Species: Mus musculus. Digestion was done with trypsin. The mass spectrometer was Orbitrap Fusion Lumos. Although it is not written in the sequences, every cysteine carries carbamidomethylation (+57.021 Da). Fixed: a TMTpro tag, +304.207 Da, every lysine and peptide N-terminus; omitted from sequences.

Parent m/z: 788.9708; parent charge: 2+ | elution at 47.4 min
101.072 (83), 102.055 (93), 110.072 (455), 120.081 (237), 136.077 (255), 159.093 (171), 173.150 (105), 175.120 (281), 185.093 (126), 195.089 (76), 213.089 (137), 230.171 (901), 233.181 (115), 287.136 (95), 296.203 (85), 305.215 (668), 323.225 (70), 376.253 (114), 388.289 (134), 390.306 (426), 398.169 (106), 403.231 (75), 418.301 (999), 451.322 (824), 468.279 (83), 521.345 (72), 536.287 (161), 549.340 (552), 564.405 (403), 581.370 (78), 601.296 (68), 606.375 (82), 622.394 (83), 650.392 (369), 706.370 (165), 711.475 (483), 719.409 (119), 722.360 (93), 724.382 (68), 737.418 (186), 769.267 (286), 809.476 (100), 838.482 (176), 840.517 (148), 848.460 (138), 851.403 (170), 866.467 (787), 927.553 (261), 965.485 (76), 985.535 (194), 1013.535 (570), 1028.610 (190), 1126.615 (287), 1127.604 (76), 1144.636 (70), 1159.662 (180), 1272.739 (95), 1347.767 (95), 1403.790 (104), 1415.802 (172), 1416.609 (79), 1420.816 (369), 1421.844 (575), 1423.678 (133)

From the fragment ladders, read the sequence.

For precursor m/z 788.9708 and charge 2+: neutral mass 1575.927 Da.

Starting from water plus a proton (19.018), the y series reads from the C-terminus:
y1 451.322: +432.304 = K(+304.21)
y2 564.405: +113.083 = L/I
y3 711.475: +147.070 = F
y4 840.517: +129.042 = E
y5 927.553: +87.036 = S
y6 1028.610: +101.057 = T
From the last y ion up to MH+: 548.32 = perhaps F + P, or L/I + M, after taking off the terminal +304.21 (order unknown)

The b series goes from the N-terminus, and its starting value is a proton (1.007):
b1 418.301: +417.294 = L/I with the terminal +304.21
b2 549.340: +131.039 = M
b3 650.392: +101.052 = T
b4 737.418: +87.026 = S
b5 866.467: +129.049 = E
b6 1013.535: +147.068 = F
b7 1126.615: +113.080 = L/I
Taking water and the last b ion from MH+ leaves 432.31 = K(+304.21)

Matched to LMTSEFLK, 1575.919 Da calc. These steps cannot tell L from I.

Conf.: very strong, 99%
Peak annotations: imm(E) at 102.06; imm(F) at 120.08; cleaved tag at 305.22; a_1+ at 390.31; b_1+ at 418.30; y_1+ at 451.32; a_2+ at 521.35; b_2+ at 549.34; y_2+ at 564.41; a_3+ at 622.39; b_3+ at 650.39; y_3+ at 711.48; b_4-H2O+ at 719.41; b_4+ at 737.42; y_4+ at 840.52; b_5-H2O+ at 848.46; b_5+ at 866.47; y_5+ at 927.55; a_6+ at 985.54; b_6+ at 1013.54; y_6+ at 1028.61; b_7+ at 1126.62